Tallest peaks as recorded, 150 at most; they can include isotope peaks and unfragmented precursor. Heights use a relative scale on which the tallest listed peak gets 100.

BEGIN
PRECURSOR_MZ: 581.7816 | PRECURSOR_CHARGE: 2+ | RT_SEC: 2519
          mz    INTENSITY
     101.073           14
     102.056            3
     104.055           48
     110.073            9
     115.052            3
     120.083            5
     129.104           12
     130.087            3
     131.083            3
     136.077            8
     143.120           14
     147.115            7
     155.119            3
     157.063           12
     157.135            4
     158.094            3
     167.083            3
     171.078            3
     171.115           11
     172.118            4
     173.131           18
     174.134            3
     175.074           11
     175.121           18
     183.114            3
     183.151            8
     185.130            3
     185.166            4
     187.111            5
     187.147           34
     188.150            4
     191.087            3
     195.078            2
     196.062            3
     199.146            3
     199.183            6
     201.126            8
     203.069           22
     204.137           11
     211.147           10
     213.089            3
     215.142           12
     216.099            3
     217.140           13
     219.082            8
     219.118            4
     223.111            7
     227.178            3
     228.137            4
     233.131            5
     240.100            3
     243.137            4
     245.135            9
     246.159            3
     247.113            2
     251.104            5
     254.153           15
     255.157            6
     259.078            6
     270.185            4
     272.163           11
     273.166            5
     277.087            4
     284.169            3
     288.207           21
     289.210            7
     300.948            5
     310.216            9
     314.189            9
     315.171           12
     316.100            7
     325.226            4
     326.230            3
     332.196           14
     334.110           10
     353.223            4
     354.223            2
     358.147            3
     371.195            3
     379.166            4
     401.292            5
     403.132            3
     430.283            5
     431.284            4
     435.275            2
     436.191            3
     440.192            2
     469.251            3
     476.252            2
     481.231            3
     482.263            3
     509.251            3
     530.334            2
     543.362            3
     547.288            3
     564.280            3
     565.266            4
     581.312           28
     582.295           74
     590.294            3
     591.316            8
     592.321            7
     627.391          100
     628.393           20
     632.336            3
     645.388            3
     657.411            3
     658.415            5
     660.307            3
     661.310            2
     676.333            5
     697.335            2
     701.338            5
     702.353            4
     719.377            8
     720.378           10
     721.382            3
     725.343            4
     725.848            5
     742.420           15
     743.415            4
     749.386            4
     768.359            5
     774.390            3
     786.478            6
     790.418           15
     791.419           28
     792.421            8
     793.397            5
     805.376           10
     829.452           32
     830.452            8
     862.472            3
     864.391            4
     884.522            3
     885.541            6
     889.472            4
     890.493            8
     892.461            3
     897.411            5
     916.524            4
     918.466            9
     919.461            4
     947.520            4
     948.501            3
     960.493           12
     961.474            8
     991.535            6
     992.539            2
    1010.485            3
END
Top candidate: SDMSDPEILR
Est. probability: 99%
Chemical formula: C47H79N13O19S
Error: +12.9 ppm
Precursor neutral mass: 1161.549 Da
Residues whose order the peaks leave open: S1-D2
Fragment assignments:
  175.12 y1
  288.21 y2
  401.29 y3
  530.33 y4
  627.39 y5
  742.42 y6
  829.45 y7
  960.49 y8
  203.07 b2
  334.11 b3
  158.09 y1-NH3
  316.10 b3-H2O
  403.13 b4-H2O
  175.07 a2
  102.06 imm(E)
  104.06 imm(M)
  289.21 y2 isotope
  628.39 y5 isotope
  830.45 y7 isotope
Likely also present: MLIEEADVSR, 2+, precursor 581.80. Ions: b2 245.14, y4 476.25, y5 547.29, y6 676.33, y7 805.38, y8 918.47

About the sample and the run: Sample details: material: bacterial cells; medium: meat simulation medium; time: exponential growth phase. The proteins had been digested by trypsin. The spectra come from Q Exactive HF-X, and fragmentation was by HCD.